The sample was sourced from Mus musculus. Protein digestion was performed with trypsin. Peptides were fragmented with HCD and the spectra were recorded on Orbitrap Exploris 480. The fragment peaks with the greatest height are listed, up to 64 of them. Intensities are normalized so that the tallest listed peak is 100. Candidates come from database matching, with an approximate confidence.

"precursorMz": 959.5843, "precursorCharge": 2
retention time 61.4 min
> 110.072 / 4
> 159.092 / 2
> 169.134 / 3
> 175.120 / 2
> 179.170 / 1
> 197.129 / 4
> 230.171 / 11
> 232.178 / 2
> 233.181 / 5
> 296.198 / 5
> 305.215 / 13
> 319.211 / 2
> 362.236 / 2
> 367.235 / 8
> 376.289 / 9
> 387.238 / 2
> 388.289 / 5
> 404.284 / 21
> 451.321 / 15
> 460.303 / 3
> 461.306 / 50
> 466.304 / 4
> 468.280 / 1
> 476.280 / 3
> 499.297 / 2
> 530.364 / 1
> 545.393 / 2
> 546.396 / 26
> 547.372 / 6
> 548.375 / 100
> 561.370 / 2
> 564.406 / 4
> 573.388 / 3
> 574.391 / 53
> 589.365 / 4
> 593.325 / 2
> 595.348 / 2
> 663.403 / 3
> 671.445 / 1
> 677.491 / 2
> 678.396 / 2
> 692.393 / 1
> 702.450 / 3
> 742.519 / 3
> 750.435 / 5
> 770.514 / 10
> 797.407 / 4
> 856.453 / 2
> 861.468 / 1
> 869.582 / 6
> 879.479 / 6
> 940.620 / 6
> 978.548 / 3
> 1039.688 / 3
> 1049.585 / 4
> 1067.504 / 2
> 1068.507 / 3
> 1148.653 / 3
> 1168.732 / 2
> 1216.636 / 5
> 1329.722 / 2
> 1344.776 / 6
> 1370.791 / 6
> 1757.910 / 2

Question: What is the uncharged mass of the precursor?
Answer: Using (m/z − 1.00728) × 2, the mass is 1917.154 Da.

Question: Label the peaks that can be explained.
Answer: 451.321 (y1 +K(+304.21)); 548.375 (y2 +P); 663.403 (y3 +D); 750.435 (y4 +S); 879.479 (y5 +E); 978.548 (y6 +V); 1049.585 (y7 +A); 1148.653 (y8 +V); 1344.776 (y10 +PV); 404.284 (b1 +(+304.21)-V); 461.306 (b2 +G); 574.391 (b3 +I); 671.445 (b4 +P); 770.514 (b5 +V); 869.582 (b6 +V); 940.620 (b7 +A); 1039.688 (b8 +V); 1168.732 (b9 +E); 1370.791 (b11 +SD); 530.364 (y2-H2O); 861.468 (y5-H2O); 376.289 (a1); 546.396 (a3); 742.519 (a5); 169.134 (internal PV-CO); 197.129 (internal PV); 296.198 (internal PVV); 367.235 (internal GIPV); 466.304 (internal PVVAV); 595.348 (internal PVVAVE); 305.215 (tag ion)

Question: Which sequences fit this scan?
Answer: {"(+304.21)-VGIPVVAVESDPK(+304.21)": "99%"}

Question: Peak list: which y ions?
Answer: y1, y2, y3, y4, y5, y6, y7, y8 and y10.

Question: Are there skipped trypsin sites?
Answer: Zero.

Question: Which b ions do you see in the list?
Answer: b1, b2, b3, b4, b5, b6, b7, b8, b9 and b11.

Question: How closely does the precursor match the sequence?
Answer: m/z calculated: 959.5789. Resulting error: +5.6 ppm.